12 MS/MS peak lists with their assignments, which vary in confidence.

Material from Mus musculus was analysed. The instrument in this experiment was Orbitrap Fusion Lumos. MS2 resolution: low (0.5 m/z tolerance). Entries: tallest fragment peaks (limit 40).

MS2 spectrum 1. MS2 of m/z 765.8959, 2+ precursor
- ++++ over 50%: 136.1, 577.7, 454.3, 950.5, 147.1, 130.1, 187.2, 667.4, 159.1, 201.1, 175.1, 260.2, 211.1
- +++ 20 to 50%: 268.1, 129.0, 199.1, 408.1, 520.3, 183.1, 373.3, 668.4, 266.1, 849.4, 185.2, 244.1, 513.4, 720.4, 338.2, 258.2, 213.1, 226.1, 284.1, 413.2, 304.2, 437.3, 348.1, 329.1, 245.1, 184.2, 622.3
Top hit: VSS(ph)GGLTESLFILK, probability 70%; VS(ph)SGGLTESLFILK, probability 20%; VSSGGLT(ph)ESLFILK, probability 10%
Measured neutral mass: 1529.777 Da
What each peak is for the leading candidate: y1-H2O (129.0), y1 (147.1), a2 (159.1), b2 (187.2), y2 (260.2), y3 (373.3), y4 (520.3), y6 (720.4), y7 (849.4), y8 (950.5)

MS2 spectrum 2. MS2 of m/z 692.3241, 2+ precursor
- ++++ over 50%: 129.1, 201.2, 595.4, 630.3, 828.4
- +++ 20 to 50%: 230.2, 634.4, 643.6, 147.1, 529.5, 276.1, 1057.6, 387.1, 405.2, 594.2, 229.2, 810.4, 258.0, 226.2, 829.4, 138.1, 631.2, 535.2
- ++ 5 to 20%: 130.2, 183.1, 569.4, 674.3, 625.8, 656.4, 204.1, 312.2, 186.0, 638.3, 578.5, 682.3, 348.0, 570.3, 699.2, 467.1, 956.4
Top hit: EVTKES(ph)PKEEK, probability 99%
Measured neutral mass: 1382.634 Da
What each peak is: y1-H2O (129.1), y1 (147.1), a2 (201.2), b2 (229.2), y2 (276.1), b3-H2O (312.2), y3-H2O (387.1), y3 (405.2), y9-H3PO4(2+) (529.5), y9-H2O(2+) or b5-H2O (569.4), y9(2+) (578.5), y5 (630.3), y5 M+1 (631.2), precursor-H3PO4(2+) (643.6), b6-H3PO4 (656.4), y6-H3PO4 (699.2), y7-H3PO4 (828.4), y7-H3PO4 M+1 (829.4), y8-H3PO4 (956.4), y9-H3PO4 (1057.6)

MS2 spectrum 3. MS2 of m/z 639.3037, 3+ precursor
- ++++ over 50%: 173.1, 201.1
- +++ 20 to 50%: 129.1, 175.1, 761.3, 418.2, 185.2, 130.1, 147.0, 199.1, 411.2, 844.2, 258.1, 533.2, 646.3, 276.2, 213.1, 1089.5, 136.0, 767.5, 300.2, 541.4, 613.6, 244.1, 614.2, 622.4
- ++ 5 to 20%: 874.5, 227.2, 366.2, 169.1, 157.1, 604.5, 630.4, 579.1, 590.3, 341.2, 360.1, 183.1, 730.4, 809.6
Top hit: no reliable match
Measured neutral mass: 1914.889 Da

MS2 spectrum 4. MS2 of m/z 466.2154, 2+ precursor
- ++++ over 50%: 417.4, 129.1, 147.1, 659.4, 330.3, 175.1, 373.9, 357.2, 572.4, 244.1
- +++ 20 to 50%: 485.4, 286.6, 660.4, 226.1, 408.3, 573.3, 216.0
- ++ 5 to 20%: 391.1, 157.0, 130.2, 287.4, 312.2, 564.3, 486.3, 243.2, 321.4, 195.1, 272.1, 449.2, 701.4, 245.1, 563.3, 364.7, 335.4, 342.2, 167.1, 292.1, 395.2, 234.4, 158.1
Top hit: SSSSKLS(ph)R, probability 95%
Measured neutral mass: 930.416 Da
What each peak is: a2 (147.1), b2-H2O or y1-H2O (157.0), y1 or b2 (175.1), y2-H3PO4 or b3-H2O (244.1), b7-H3PO4(2+) or y6-H3PO4(2+) (330.3), y2 (342.2), y3-H3PO4 (357.2), y7-H3PO4(2+) (373.9), precursor-H3PO4(2+) (417.4), y4-H3PO4 (485.4), y4-H3PO4 M+1 (486.3), y5-H3PO4 (572.4), y6-H3PO4 or b7-H3PO4 (659.4)

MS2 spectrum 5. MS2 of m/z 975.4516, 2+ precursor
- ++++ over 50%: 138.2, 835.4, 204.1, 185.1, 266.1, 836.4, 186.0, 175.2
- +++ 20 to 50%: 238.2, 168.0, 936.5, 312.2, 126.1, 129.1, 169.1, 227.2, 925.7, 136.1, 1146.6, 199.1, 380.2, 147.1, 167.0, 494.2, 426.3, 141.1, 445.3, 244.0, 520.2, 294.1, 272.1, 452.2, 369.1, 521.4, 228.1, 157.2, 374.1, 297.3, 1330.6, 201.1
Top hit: no reliable match
Measured neutral mass: 1948.889 Da

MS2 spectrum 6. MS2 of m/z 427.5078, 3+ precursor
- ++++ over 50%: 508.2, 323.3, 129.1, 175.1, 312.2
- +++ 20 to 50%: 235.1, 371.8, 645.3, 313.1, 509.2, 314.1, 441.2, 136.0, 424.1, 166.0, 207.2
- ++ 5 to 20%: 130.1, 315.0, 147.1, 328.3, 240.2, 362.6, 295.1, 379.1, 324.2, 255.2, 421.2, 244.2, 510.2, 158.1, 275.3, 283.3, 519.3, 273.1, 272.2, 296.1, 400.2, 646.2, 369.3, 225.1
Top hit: KQS(ph)DPHSMDR, probability 99%
Measured neutral mass: 1279.502 Da
What each peak is: b2(2+) (129.1), y1-NH3 (158.1), y1 (175.1), b2-NH3 (240.2), y2-H2O (272.2), y2-NH3 (273.1), y5(2+) (323.3), y6(2+) (371.8), y3 (421.2), b3 (424.1), b4-H3PO4 (441.2), y4 (508.2), y4 M+1 (509.2), y5 (645.3), y5 M+1 (646.2)

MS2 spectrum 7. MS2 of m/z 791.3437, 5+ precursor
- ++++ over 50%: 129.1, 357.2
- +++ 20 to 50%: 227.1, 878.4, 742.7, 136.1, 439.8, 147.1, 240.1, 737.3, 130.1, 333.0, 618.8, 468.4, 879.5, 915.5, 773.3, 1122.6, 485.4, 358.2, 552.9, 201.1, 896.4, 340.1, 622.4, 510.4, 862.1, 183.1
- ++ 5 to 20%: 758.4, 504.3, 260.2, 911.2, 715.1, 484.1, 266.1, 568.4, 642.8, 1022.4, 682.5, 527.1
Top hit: no confident match
Measured neutral mass: 3951.682 Da

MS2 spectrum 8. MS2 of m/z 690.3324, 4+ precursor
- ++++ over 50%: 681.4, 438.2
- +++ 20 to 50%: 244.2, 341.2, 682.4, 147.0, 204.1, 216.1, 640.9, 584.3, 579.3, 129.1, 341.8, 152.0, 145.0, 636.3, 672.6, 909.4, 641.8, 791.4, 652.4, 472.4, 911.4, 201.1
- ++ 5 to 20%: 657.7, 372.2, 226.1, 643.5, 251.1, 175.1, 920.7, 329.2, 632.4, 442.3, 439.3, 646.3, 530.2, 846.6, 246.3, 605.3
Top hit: SGAILHSS(ph)PESTSHQLHPMPPDKPK, probability 50%; SGAILHSSPESTS(ph)HQLHPMPPDKPK, probability 15%; SGAILHSSPES(ph)TSHQLHPMPPDKPK, probability 15%; SGAILHSSPEST(ph)SHQLHPMPPDKPK, probability 10%
Measured neutral mass: 2757.300 Da
What each peak is for the leading candidate: y1-H2O (129.1), b2 (145.0), y1 (147.0), b3 (216.1), y2-H2O (226.1), y2 (244.2), b4 (329.2), y6(2+) (341.2), y3 (372.2), b5 (442.3), b10(2+) (530.2), b6 (579.3), y5 (584.3), y6 (681.4), y6 M+1 (682.4), b15-H2O(2+) (791.4), y8 (909.4)

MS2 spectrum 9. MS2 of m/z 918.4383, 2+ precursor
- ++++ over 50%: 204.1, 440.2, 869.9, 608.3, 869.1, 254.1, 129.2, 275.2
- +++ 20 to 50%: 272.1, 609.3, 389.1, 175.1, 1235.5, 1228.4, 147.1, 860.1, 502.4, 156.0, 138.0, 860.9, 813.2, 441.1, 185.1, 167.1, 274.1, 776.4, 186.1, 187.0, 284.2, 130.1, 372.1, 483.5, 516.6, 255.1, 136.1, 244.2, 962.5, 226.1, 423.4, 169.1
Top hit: unidentified
Measured neutral mass: 1834.862 Da

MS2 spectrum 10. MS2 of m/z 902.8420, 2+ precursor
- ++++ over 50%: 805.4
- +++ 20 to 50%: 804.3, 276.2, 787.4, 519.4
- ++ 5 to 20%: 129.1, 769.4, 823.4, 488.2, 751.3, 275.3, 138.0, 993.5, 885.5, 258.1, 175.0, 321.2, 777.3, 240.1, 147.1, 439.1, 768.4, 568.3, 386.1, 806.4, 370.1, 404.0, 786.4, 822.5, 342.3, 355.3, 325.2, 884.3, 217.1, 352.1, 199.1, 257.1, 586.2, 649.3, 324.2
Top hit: GGGS(ph)ESEQSEEEDEKK, probability 45%; GGGSES(ph)EQSEEEDEKK, probability 35%; GGGSESEQS(ph)EEEDEKK, probability 20%
Measured neutral mass: 1803.669 Da
What each peak is for the leading candidate: y1-H2O (129.1), y1 (147.1), y2-NH3 (258.1), y2 (275.3), b4-H2O (321.2), b5-H3PO4 (370.1), y8-H2O(2+) (488.2), y4 (519.4), b7-H3PO4 (586.2), y13-H3PO4(2+) (768.4), y6 (777.3), y8 (993.5)

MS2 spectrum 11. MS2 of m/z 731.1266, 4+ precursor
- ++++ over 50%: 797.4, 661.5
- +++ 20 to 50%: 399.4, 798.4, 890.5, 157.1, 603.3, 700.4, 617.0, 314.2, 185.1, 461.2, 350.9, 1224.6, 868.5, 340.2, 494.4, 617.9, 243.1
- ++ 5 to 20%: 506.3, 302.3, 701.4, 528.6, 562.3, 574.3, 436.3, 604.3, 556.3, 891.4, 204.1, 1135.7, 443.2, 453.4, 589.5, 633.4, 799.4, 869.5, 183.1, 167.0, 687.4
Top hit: unknown
Measured neutral mass: 2920.477 Da

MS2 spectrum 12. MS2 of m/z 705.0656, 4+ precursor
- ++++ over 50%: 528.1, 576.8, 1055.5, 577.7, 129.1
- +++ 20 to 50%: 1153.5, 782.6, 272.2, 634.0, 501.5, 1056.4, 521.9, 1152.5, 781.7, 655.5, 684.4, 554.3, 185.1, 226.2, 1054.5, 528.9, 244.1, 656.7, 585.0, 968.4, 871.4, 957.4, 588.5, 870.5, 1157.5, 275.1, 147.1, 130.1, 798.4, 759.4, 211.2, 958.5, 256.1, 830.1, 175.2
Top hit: unassigned
Measured neutral mass: 2816.233 Da